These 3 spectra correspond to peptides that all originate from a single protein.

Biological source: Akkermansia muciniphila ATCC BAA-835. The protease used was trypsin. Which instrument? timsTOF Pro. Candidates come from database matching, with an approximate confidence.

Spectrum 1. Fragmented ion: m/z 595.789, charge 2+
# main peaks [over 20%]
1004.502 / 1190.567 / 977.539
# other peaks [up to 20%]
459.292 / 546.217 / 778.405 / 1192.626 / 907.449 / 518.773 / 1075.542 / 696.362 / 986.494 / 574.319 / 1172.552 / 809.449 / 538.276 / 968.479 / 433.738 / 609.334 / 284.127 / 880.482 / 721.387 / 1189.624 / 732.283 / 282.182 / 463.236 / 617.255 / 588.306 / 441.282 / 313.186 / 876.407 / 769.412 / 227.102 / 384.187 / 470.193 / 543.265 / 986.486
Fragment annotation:
  459.292 y(4)
  574.319 y(5)
  721.387 y(6)
  778.405 y(7)
  907.449 y(8)
  1004.502 y(9)
  1075.542 y(10)
  538.276 y(10)²⁺
  284.127 b(3)
  617.255 b(6)
  732.283 b(7)
  441.282 y(4)-H2O
  986.494 y(9)-H2O
  1190.567 p
  227.102 int. PE
  313.186 int. PSK
  546.217 int. PEGFD
Likeliest peptide: DAPEGFDPSKK
Confidence: secure, 99%

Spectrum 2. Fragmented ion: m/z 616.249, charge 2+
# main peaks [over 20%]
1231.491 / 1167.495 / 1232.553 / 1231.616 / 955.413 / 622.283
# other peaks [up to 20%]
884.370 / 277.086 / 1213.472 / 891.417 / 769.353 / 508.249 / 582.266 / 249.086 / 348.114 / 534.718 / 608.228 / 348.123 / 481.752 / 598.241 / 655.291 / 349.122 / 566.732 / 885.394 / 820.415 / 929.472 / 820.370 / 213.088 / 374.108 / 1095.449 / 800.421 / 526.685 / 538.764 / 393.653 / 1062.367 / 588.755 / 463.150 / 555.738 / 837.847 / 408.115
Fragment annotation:
  508.249 y(4)
  622.283 y(5)
  769.353 y(6)
  884.370 y(7)
  955.413 y(8)
  277.086 b(2)
  348.123 b(3)
  463.150 b(4)
  891.417 y(8)-CH4SO
  213.088 b(2)-CH4SO
  249.086 a(2)
  1231.491 p
Likeliest peptide: M(ox)EADFNDM(ox)VK
Confidence: secure, 99%

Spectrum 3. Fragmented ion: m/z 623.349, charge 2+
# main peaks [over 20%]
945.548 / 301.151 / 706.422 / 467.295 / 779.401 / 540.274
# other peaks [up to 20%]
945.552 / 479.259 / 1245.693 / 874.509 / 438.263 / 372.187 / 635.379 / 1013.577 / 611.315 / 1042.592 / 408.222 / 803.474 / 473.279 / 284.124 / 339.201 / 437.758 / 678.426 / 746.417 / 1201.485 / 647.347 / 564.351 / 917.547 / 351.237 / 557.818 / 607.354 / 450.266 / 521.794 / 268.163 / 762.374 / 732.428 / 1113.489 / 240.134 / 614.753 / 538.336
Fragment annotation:
  301.151 y(3)
  372.187 y(4)
  540.274 y(6)
  611.315 y(7)
  779.401 y(9)
  467.295 b(5)
  564.351 b(6)
  635.379 b(7)
  706.422 b(8)
  803.474 b(9)
  874.509 b(10)
  437.758 b(10)²⁺
  945.552 b(11)
  473.279 b(11)²⁺
  1042.592 b(12)
  284.124 y(3)-NH3
  762.374 y(9)-NH3
  450.266 b(5)-NH3
  678.426 a(8)
  917.547 a(11)
  1245.693 p
  240.134 int. APA
  268.163 int. PAV
  339.201 int. APAV
  408.222 int. PAAPA
  479.259 int. PAAPAA
Likeliest peptide: KAPAVPAAPAAPAN
Confidence: secure, 99%

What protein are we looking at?
Outer membrane chaperone Skp (OmpH) (Amuc_0405, B2UND1).

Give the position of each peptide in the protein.
MEADFNDMVK (69-78), DAPEGFDPSKK (187-197), KAPAVPAAPAAPAN (198-211).

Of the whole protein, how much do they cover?
Coverage 17% (35/211 residues).